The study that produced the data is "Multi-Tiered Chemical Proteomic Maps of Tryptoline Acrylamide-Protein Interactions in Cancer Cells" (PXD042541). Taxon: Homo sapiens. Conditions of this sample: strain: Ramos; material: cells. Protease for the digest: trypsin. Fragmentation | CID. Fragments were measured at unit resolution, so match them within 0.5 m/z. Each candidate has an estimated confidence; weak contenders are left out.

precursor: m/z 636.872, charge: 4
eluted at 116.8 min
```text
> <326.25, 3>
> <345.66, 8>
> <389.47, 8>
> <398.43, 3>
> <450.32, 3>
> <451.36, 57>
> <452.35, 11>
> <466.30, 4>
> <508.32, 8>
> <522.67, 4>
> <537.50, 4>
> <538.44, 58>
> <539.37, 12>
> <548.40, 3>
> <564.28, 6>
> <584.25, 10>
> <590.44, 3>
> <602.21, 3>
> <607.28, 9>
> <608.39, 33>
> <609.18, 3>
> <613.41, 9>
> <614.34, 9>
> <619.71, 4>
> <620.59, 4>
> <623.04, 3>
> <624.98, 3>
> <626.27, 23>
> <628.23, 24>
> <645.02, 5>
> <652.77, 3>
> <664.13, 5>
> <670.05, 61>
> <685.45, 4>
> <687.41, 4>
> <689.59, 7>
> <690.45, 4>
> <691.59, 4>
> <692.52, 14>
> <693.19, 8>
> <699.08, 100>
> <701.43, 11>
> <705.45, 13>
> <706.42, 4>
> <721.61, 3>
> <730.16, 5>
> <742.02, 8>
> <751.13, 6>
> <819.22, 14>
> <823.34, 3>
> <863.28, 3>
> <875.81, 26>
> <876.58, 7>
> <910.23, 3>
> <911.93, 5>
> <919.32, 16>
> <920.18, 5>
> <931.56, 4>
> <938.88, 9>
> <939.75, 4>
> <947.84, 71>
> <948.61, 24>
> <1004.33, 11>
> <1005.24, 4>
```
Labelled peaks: 451.36 -> y1 | 452.35 -> y1 iso1 | 538.44 -> y2 | 539.37 -> y2 iso1 | 590.44 -> b3 | 687.41 -> b4-H2O | 705.45 -> b4 | 706.42 -> b4 iso1 | 751.13 -> y11++ | 819.22 -> b12++ | 875.81 -> b13++ | 919.32 -> b14++ | 931.56 -> b6 | 947.84 -> b15++ | 1004.33 -> b16++
ID: [+304.2071]-ATIDPELNEIHVLSGLSK[+304.2071] (confidence 0.99)
Mods: a TMTpro tag on the N-terminus and a TMTpro tag on K18; Explained intensity: 38%; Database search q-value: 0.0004; Source protein: Muskelin (MKLN1, Q9UL63); Protein's organism: Homo sapiens; Precursor neutral mass: 2543.459 Da; Residues whose order the peaks leave open: A1-I3, P5-E6, N8-V12